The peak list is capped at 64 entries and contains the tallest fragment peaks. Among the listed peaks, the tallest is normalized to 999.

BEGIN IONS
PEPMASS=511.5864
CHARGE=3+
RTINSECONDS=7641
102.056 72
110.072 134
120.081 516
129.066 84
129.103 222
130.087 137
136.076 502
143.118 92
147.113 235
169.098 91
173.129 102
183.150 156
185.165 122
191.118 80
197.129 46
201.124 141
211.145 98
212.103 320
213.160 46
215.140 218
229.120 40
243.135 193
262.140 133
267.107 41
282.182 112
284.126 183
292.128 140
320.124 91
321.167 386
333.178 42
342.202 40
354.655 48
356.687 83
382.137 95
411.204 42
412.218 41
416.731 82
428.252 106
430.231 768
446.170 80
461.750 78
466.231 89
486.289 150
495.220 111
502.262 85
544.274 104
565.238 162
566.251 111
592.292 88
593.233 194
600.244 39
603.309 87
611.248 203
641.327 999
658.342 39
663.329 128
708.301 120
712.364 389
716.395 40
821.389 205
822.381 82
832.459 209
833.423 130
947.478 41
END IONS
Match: AGYFGDPLAPNPADK, very strong, 99%
Modifications: none | Theoretical neutral mass: 1531.7307 Da | Backbone bonds with an ion: 11 of 14 | Source protein: Laminin subunit gamma-2 (LAMC2, Q13753) | Observed mass: 1531.737 Da
Interpreted peaks: 641.327 y6, 430.231 y4, 120.081 imm F, 136.076 imm Y, 712.364 y7, 321.167 y6^2, 212.103 int(PN), 147.113 y1, 129.103 y1-18, 821.389 b8, 611.248 b6, 593.233 b6-18, 284.126 int(PAD), 183.150 int(PL-28), 292.128 b3, 130.087 y1-17, 262.140 y2, 708.301 b7, 282.182 int(PLA), 495.220 int(PNPAD), 544.274 y5, 211.145 int(PL), 169.098 int(AP), 320.124 int(FGD), 129.066 b2, 356.687 y7^2, 461.750 y9^2, 333.178 y3, 412.218 y4-18

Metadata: Sample origin: Homo sapiens. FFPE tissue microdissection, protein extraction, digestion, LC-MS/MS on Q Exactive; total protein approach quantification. The sample: material: colorectal tissue, microdissected cells (FFPE); clinical group: adenoma. Peptides were generated by digestion with trypsin. Note that fragmentation was by HCD.